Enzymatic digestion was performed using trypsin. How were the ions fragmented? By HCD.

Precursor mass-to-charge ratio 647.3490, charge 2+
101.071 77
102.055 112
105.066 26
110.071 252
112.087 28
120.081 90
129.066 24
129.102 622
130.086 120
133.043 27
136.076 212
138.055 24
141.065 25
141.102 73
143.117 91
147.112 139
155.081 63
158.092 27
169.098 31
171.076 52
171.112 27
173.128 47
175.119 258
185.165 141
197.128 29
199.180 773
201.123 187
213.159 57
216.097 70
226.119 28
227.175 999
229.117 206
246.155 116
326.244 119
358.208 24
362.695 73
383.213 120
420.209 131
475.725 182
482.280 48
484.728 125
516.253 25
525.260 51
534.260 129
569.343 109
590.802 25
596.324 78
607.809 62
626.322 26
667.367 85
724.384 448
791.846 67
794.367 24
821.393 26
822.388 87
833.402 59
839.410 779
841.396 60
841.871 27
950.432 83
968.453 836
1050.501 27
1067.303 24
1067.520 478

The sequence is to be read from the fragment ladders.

Precursor m/z = 647.3490, charge = 2+, neutral mass = 1292.683 Da.

y-ion series, C-terminus onward, starting at 19.018 (water plus a proton):
y1 175.119: +156.101 = R
y2 246.155: +71.036 = A
y3 383.213: +137.058 = H
y4 482.280: +99.067 = V
y5 596.324: +114.044 = N
y6 667.367: +71.043 = A
y7 724.384: +57.017 = G
y8 839.410: +115.026 = a mass that would fit D
y9 968.453: +129.043 = E
y10 1067.520: +99.067 = V
The gap from the last y ion to the whole peptide (MH+) is 226.17, which corresponds to a mass that would fit L/I + L/I

b ions read from the N-terminal end; the starting point is a proton (1.007):
b2 227.175: +226.168 = a mass that would fit L/I + L/I
b3 326.244: +99.069 = V

Reading, N- to C-terminus: [226.168]VE[115.026]GANVHAR (unresolved stretches are given as masses).

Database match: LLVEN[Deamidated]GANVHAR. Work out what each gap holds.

Gap 226.168 -> LL (226.168)
Gap 115.026 -> N[Deamidated] (115.027)
Calculated mass 1292.684 Da; observed 1292.683 Da.

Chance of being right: 99%
Assigned peaks: 227.175 b_2; 968.453 y_9; 839.410 y_8; 199.180 a_2; 1067.520 y_10; 724.384 y_7; 175.119 y_1; 110.071 immonium H; 229.117 internal VE; 201.123 internal VE-CO; 475.725 y_9-H2O(2+); 185.165 internal LV-CO; 420.209 y_8(2+); 534.260 y_10(2+); 484.728 y_9(2+); 383.213 y_3; 326.244 b_3; 246.155 y_2; 102.055 immonium E; 822.388 y_8-NH3; 667.367 y_6; 950.432 y_9-H2O; 596.324 y_5; 101.071 internal GA-CO; 362.695 y_7(2+); 213.159 internal LV; 525.260 y_10-H2O(2+); 482.280 y_4; 112.087 immonium R-NH3; 1050.501 y_10-NH3; 158.092 y_1-NH3; 590.802 y_11(2+); 129.066 internal GA